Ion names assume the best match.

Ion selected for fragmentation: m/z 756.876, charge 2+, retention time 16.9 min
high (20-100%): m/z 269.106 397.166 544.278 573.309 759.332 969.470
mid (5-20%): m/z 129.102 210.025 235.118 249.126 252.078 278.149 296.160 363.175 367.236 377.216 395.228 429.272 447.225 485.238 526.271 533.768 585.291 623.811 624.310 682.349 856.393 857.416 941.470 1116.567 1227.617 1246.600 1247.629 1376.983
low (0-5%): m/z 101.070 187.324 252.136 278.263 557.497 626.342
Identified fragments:
- y2, 249.126
- y4, 447.225
- y5, 544.278
- b2, 269.106
- b3, 397.166
- b6, 759.332
- b7, 856.393
- b8, 969.470
- b8(2+), 485.238
- b9(2+), 533.768
- b12(2+), 682.349
- y5-18, 526.271
- y11-17, 1227.617
- b11-18, 1246.600
- b11-18(2+), 623.811
- a8, 941.470
- int(PH), 235.118
- int(PPT-18), 278.149
- int(PPT), 296.160
- int(HQP), 363.175
- int(PPTV), 395.228
- int(PHQPL), 573.309
- Imm-Q, 101.070
Best candidate: MHQPHQPLPPTVM (prob. 0.99)
PTMs: none | Molecular formula: C67H105N19O17S2 | Calculated mass: 1511.7377 Da | Matched intensity: 80% | Order not shown by the fragments: M1-H2, P4-Q6, P10-T11

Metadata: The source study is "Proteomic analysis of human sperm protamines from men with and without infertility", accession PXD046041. The origin of the sample is Homo sapiens. The study assesses protamine isoforms and post-translational modifications in human sperm to find how they differ in infertile men with reduced sperm motility or low sperm count. Sperm from fertile normozoospermic men, infertile asthenozoospermic men and infertile oligoasthenoteratozoospermic men were analysed by top-down and bottom-up LC-MS. These bottom-up runs digest gel-isolated protamine bands with trypsin, chymotrypsin or elastase. Sample details: material: sperm; extract: acid-extracted protamines, gel bands of protamine 1 and 2. The enzyme used for digestion was chymotrypsin. Instrument: Orbitrap Fusion Lumos.